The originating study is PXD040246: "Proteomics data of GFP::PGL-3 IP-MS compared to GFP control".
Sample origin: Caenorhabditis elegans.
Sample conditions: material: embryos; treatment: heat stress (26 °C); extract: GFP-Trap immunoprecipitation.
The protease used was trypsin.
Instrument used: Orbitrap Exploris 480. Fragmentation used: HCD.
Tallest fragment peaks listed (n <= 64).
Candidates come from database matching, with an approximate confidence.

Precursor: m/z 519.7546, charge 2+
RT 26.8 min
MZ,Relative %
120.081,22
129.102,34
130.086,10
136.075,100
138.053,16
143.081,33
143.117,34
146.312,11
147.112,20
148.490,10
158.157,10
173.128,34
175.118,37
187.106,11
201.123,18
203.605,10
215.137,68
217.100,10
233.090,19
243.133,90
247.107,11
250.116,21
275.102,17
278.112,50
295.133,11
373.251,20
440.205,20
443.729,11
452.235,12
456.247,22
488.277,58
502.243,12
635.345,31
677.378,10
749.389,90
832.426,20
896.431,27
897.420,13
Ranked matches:
  AAM(+15.99)NFDVVR | 99%
Modifications: oxidation on M3 | Formula: C44H71N13O14S | Theoretical neutral mass: 1037.4964 Da | Precursor mass error: -1.7 ppm | Matched intensity: 34% | Backbone bonds with an ion: 6 of 8 | Protein: LiPocalin-Related protein (lpr-6, Q23162) | Residues: 111-119 | Protein's organism: Caenorhabditis elegans | Precursor neutral mass: 1037.495 Da | Stretches of unproven order: none
Peak assignments:
175.118,y(1)
373.251,y(3)
488.277,y(4)
635.345,y(5)
749.389,y(6)
896.431,y(7)
143.081,b(2)
832.426,y(7)-64
440.205,y(7)-17^2+
120.081,imm F